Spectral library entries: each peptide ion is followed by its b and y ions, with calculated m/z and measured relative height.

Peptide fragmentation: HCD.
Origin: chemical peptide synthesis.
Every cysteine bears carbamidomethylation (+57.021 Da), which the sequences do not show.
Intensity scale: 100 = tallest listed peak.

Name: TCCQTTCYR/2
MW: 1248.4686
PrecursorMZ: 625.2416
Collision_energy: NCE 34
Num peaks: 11
175.119 13 y1
262.086 37 b2
338.182 10 y2
422.116 8 b3
494.702 7 y7++
498.213 16 y3
574.718 8 y8++
599.261 28 y4
700.308 50 y5
828.367 52 y6
988.398 100 y7

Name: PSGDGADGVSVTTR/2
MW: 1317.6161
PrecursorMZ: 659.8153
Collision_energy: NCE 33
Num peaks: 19
175.119 22 y1
185.092 52 b2
242.114 19 b3
276.167 5 y2
357.140 47 b4
377.214 21 y3
476.283 9 y4
485.199 13 b6
563.315 53 y5
600.226 25 b7
662.383 14 y6
719.405 100 y7
756.316 5 b9
834.432 68 y8
905.469 25 y9
962.490 81 y10
1077.517 27 y11
1134.539 64 y12
1221.571 88 y13

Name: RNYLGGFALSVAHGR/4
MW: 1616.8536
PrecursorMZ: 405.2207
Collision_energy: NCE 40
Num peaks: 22
175.119 65 y1
185.103 8 y3++
220.622 9 y4++
232.140 19 y2
270.156 7 y5++
271.151 63 b2
274.153 1 b4++
313.672 14 y6++
369.199 27 y3
370.214 7 y7++
405.733 3 y8++
434.215 100 b3
440.236 60 y4
479.267 1 y9++
539.305 28 y5
547.299 7 b4
604.320 8 b5
626.337 79 y6
661.342 17 b6
739.421 19 y7
808.410 1 b7
810.458 10 y8

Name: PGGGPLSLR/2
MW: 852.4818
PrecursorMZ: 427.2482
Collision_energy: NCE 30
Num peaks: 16
155.081 16 b2
175.119 7 y1
212.103 7 b3
269.124 8 b4
288.203 1 y2
293.190 2 y5++
321.700 1 y6++
366.177 1 b5
375.235 6 y3
479.261 2 b6
488.319 2 y4
566.293 1 b7
585.372 14 y5
642.393 10 y6
699.415 34 y7
756.436 100 y8

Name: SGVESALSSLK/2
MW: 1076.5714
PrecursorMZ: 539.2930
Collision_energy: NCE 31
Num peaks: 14
145.061 12 b2
147.113 24 y1
244.129 34 b3
260.197 7 y2
347.229 6 y3
373.172 8 b4
434.261 24 y4
467.266 5 y9++
531.241 3 b6
547.345 18 y5
618.382 25 y6
705.414 78 y7
834.457 100 y8
933.525 7 y9

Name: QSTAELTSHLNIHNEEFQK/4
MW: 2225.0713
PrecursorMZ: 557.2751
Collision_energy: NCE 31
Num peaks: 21
147.113 82 y1
216.098 21 b2
422.240 24 y3
466.217 22 y7++
470.237 23 y11+++
532.930 63 y13+++
551.282 36 y4
570.625 84 y14+++
579.781 19 y9++
613.639 71 y15+++
636.323 41 y10++
637.318 100 y16+++
671.001 23 y17+++
680.325 29 y5
700.012 22 y18+++
704.852 37 y11++
748.368 52 y12++
794.368 44 y6
798.892 61 y13++
855.434 31 y14++
919.955 17 y15++

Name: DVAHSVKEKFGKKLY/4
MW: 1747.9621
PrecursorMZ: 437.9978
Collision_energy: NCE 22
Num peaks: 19
182.081 2 y1
215.103 8 b2
286.140 1 b3
295.165 1 y2
378.226 1 y6++
380.897 1 y9+++
423.260 1 y3
442.274 1 y7++
442.931 1 y11+++
485.609 1 b13+++
488.617 5 y12+++
497.769 1 b9++
506.795 1 y8++
512.296 100 y13+++
523.303 3 b14+++
545.319 4 y14+++
570.842 1 y9++
663.893 3 y11++
755.445 1 y6

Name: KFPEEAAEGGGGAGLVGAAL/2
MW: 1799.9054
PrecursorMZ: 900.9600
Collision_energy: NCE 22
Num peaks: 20
203.139 5 y2
276.171 5 b2
331.198 19 y4
430.266 20 y5
686.331 23 b15++
702.346 9 b6
735.865 35 b16++
764.376 34 b17++
773.383 10 b7
799.894 87 b18++
835.413 100 b19++
899.495 9 y12
902.425 22 b8
1016.468 3 b10
1073.490 4 b11
1099.574 3 y14
1201.548 11 b13
1258.570 9 b14
1371.654 20 b15
1470.722 19 b16

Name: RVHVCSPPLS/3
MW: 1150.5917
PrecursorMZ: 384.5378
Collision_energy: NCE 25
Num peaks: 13
106.050 6 y1
110.071 12 immonium H
197.121 2 b3++
219.134 2 y2
246.656 2 b4++
326.671 11 b5++
370.187 100 b6++
393.236 11 b3
418.713 25 b7++
467.240 6 b8++
492.304 7 b4
652.335 3 b5
739.367 19 b6

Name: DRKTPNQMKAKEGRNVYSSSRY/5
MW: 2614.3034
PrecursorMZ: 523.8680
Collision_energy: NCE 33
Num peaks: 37
182.081 15 y1
251.143 9 b4++
256.627 4 y4++
272.135 5 b2
299.669 6 b5++
300.143 3 y5++
338.182 4 y2
356.690 9 b6++
390.873 8 b10+++
400.230 18 b3
420.720 4 b7++
425.214 19 y3
433.571 31 b11+++
476.586 7 b12+++
482.576 8 y12+++
486.240 8 b8++
501.278 38 b4
506.255 14 y13+++
512.246 59 y4
548.953 6 y14+++
550.287 18 b9++
585.641 12 b15+++
585.806 15 b10++
592.633 15 y15+++
594.791 37 y10++
599.278 100 y5
618.664 32 b16+++
635.320 10 y16+++
659.313 86 y11++
673.018 9 b17+++
673.334 31 y17+++
705.685 23 y18+++
712.374 4 b6
723.360 25 y12++
758.879 25 y13++
762.342 11 y6
822.926 7 y14++

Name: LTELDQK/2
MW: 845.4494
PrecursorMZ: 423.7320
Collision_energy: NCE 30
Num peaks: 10
147.113 7 y1
215.139 29 b2
275.171 45 y2
344.182 5 b3
367.190 2 y6++
390.198 25 y3
457.266 1 b4
503.282 39 y4
632.325 84 y5
733.373 100 y6

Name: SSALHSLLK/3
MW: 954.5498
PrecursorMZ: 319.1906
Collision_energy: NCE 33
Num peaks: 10
147.113 100 y1
175.071 20 b2
260.197 44 y2
299.190 47 y5++
355.732 14 y6++
373.281 16 y3
460.313 56 y4
496.251 27 b5
597.372 48 y5
710.456 8 y6

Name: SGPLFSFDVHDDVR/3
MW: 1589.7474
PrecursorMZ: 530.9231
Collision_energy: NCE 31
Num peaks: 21
145.061 7 b2
175.119 19 y1
242.114 32 b3
274.187 100 y2
321.154 17 y5++
355.198 6 b4
370.688 34 y6++
389.214 12 y3
428.201 10 y7++
501.736 21 y8++
504.241 30 y4
545.252 49 y9++
618.786 83 y10++
641.300 40 y5
675.328 29 y11++
723.854 6 y12++
740.369 16 y6
855.396 17 y7
1002.464 11 y8
1089.496 12 y9
1236.564 4 y10